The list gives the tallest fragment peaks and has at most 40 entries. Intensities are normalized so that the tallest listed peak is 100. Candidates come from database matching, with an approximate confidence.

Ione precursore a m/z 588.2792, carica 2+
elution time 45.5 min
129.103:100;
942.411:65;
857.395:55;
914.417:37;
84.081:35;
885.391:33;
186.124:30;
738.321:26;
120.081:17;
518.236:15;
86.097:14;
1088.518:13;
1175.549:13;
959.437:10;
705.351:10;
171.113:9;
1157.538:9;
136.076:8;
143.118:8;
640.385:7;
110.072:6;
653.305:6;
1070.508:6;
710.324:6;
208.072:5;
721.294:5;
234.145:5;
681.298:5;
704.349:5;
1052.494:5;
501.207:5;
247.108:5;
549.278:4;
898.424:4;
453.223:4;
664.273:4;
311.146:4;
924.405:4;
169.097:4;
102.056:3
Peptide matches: {"[Gln->pyro-Glu]-QYSRYGFGKS": "99%"}
PTMs: cyclisation to pyroglutamate on the N-terminus; Elemental formula: C54H74N14O16; Error: +2.7 ppm; Bond coverage: 6 of 9; Protein: Ameloblastin (AMBN, Q9NP70); Position in protein: 61-70
Annotated peaks:
129.103:100 [unassigned];
942.411:65 [b8];
857.395:55 [a7];
914.417:37 [a8];
84.081:35 [immonium K-NH3];
885.391:33 [b7];
186.124:30 [unassigned];
738.321:26 [b6];
120.081:17 [immonium F];
518.236:15 [b4];
86.097:14 [unassigned];
1088.518:13 [unassigned];
1175.549:13 [p];
959.437:10 [unassigned];
705.351:10 [unassigned];
171.113:9 [unassigned];
1157.538:9 [unassigned];
136.076:8 [immonium Y];
143.118:8 [unassigned];
640.385:7 [unassigned];
110.072:6 [unassigned];
653.305:6 [a5];
1070.508:6 [b9];
710.324:6 [a6];
208.072:5 [unassigned];
721.294:5 [b6-NH3];
234.145:5 [y2];
681.298:5 [b5];
704.349:5 [unassigned];
1052.494:5 [b9-H2O];
501.207:5 [b4-NH3];
247.108:5 [a2];
549.278:4 [unassigned];
898.424:4 [unassigned];
453.223:4 [unassigned];
664.273:4 [b5-NH3];
311.146:4 [unassigned];
924.405:4 [b8-H2O];
169.097:4 [unassigned];
102.056:3 [unassigned]

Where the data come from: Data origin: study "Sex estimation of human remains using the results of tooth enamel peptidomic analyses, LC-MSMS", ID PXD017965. This sample is of Homo sapiens origin. The study tests whether LC-MS/MS peptidomics of tooth enamel can estimate the sex of human remains by detecting X- and Y-chromosome amelogenin peptides. Teeth from 23 individuals of different archaeological age, preservation state and tooth generation (deciduous and permanent) were acid-etched and analysed. Two teeth were etched three times in succession; the others were etched once. Enamel etched with 1.5 M HCl (three 4-min or one 10-min incubation), dried, desalted on SDB-XC StageTips; nanoLC on 50 cm C18 column, Q Exactive Plus, data-dependent HCD MS/MS. Sample details: material: tooth enamel (archaeological remains). These peptides were analyzed without prior protease digestion.